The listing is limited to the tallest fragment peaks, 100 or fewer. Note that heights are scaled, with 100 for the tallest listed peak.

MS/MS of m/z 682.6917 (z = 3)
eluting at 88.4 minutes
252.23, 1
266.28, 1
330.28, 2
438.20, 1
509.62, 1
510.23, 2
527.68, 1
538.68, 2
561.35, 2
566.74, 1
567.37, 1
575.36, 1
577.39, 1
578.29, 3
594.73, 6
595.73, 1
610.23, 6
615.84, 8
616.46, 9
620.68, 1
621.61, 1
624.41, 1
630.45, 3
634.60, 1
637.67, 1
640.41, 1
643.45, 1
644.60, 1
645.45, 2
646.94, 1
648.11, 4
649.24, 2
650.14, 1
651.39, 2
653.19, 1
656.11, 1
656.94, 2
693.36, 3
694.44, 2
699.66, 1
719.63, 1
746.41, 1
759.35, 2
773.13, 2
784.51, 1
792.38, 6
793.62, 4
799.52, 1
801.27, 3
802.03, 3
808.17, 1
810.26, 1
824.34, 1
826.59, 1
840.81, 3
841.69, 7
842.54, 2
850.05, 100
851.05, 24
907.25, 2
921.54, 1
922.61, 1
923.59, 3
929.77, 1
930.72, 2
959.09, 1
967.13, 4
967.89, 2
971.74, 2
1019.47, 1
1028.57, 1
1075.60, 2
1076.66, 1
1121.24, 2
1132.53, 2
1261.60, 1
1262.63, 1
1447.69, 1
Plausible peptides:
- ISM[Oxidation]PGFK[Label:13C(6)15N(2)]GEGPEVDVNLPK[Label:13C(6)15N(2)] - 99%
Modifications: oxidation on M3, a heavy SILAC label on K7 and a heavy SILAC label on K19
Error: +2.9 ppm
Backbone bonds with an ion: 8 of 18
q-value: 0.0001
Protein's organism: Homo sapiens
Precursor neutral mass: 2045.053 Da
Order not shown by the fragments: F6-E12, V15-K19
Labelled peaks:
- y_5+, 578.29
- y_17+++, 616.46
- y_6+, 693.36
- y_6+ iso1, 694.44
- y_14++, 773.13
- y_7+, 792.38
- y_15++, 801.27
- y_16++, 850.05
- y_17++, 923.59
- y_18++, 967.13

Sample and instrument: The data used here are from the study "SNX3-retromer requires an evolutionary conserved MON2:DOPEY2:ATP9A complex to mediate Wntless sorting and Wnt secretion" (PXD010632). The material is from Homo sapiens. The study identifies interaction partners of the retromer-associated sorting nexin SNX3 in human cells to understand how SNX3-retromer sorts the Wnt chaperone Wntless. GFP, GFP-SNX3 and GFP-SNX12 expressing RPE-1 cells were SILAC-labelled, immunoisolated with GFP traps, pooled and analysed together in one multiplexed LC-MS/MS dataset. The sample: strain: RPE-1; material: cell lysate; extract: GFP nanotrap immunoprecipitation; silac channels: GFP (light), GFP-SNX3 (medium), GFP-SNX12 (heavy). Digestion protease: trypsin. MS instrument: LTQ Orbitrap Velos | fragmentation: CID. Fragment m/z values are accurate only to about 0.5.